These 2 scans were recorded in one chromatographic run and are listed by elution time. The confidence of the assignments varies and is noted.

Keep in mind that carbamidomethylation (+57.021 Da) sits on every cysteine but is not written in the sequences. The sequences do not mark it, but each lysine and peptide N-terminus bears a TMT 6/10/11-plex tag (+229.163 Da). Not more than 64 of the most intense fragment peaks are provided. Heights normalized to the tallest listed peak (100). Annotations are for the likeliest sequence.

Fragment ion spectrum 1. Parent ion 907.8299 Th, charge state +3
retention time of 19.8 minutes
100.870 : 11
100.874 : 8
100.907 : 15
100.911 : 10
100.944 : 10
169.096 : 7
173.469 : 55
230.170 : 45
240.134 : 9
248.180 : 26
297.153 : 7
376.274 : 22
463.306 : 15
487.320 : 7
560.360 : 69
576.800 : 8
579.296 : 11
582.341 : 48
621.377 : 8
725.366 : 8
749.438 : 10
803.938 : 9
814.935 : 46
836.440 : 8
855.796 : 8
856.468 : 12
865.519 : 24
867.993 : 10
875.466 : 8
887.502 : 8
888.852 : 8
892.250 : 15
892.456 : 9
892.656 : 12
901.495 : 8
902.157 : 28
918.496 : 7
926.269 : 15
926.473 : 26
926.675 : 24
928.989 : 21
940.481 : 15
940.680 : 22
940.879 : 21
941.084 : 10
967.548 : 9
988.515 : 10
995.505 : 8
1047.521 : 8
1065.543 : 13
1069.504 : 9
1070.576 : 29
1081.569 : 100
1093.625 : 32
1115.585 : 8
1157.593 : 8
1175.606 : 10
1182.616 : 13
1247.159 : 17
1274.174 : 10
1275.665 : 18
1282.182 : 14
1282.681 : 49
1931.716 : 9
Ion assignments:
y1 +K 376.274
y2 +S 463.306
y3 +P 560.360
y10^2 814.935
y12^2 +LD 928.989
b3 +KYD 865.519
b5 +LD 1093.625
b12^2 1081.569
precursor-NH3^3 902.157
cleaved tag 230.170
Peptide candidates:
1) KYDLDFKNPESDPSK with a sodium ion in place of a proton (+21.982 Da) (unlocalised) 0.40

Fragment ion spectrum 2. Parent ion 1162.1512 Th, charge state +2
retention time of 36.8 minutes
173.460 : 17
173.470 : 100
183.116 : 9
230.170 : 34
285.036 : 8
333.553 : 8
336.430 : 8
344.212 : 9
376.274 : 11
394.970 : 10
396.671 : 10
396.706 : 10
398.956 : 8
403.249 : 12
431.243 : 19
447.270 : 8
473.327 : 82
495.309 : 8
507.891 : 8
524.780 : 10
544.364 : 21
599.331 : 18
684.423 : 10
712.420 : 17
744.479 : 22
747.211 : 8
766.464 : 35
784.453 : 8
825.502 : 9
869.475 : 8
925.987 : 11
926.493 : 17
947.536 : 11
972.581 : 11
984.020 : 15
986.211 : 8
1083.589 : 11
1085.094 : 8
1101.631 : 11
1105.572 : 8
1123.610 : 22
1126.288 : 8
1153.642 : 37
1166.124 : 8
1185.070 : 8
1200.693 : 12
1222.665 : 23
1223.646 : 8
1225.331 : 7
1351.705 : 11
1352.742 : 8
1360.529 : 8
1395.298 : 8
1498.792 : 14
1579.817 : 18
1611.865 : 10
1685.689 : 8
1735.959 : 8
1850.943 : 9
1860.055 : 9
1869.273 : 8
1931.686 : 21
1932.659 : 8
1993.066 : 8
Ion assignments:
y1 +K 376.274
y2 +P 473.327
y3 +A 544.364
y5 +SI 744.479
y8 +EID 1101.631
y11 +FID[Cation:Na] 1498.792
y12 +I 1611.865
b1 +N 344.212
b2 +S 431.243
b4 +PA 599.331
b5 +I 712.420
b6 +I 825.502
b9 +FID[Cation:Na] 1222.665
b10 +E 1351.705
b12 +ID 1579.817
a2 403.249
a5 684.423
precursor-NH3^2 1153.642
cleaved tag 230.170
Peptide candidates:
1) NSPAIIFIDEIDSIAPK, carrying a sodium ion in place of a proton (+21.982 Da) at an undetermined site 0.90
Organism: Chaetomium thermophilum

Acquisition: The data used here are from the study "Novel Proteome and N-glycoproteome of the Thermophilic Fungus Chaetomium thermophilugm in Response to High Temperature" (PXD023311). Taxon: Thermochaetoides thermophila. Sample details: strain: CGMCC 3.17990; material: mycelium; medium: CCM medium; time: 3 days growth; temperature: 30, 50 and 55 °C mixed in one TMT set; fraction: 2. Protein cleavage by trypsin. The instrument was Q Exactive Plus, and the fragmentation method was HCD.